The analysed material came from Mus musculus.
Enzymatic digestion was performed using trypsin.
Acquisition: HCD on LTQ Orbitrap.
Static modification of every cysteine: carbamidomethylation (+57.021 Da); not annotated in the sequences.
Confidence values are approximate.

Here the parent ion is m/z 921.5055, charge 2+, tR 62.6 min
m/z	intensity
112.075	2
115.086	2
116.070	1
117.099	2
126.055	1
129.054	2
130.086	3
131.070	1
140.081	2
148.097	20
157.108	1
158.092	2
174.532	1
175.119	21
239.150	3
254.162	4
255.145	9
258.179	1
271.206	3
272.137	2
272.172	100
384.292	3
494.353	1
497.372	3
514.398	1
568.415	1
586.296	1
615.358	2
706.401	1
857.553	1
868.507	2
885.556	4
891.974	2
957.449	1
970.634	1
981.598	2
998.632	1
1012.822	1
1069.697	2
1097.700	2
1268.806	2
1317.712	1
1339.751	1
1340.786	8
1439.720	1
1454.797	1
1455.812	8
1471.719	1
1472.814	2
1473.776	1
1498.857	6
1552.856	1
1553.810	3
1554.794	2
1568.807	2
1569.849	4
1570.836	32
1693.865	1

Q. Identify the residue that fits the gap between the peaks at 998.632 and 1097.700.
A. They sit 99.068 apart, and that matches valine (V) (residue mass 99.068).

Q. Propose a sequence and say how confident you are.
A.
- [Dimethyl:2H(4)]-VRILANGEIVQDDDPR (90%)

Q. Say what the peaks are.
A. 157.11 y1-H2O, 158.09 y1-NH3, 175.12 y1, 254.16 y2-H2O, 255.15 y2-NH3, 271.21 b2-NH3, 272.17 y2, 384.29 b3-NH3, 497.37 b4-NH3, 514.40 b4, 568.42 b5-NH3, 970.63 a9, 981.60 b9-NH3, 998.63 b9, 1069.70 a10, 1097.70 b10, 1340.79 b12, 1455.81 b13, 1553.81 b14-NH3, 1570.84 b14, 1693.87 y15-NH3

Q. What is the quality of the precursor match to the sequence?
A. A theoretical m/z of 921.5045 puts the error at +1.1 ppm.

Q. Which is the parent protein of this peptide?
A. Protein FAM241B (Fam241b, Q9D882), residues 2 to 17.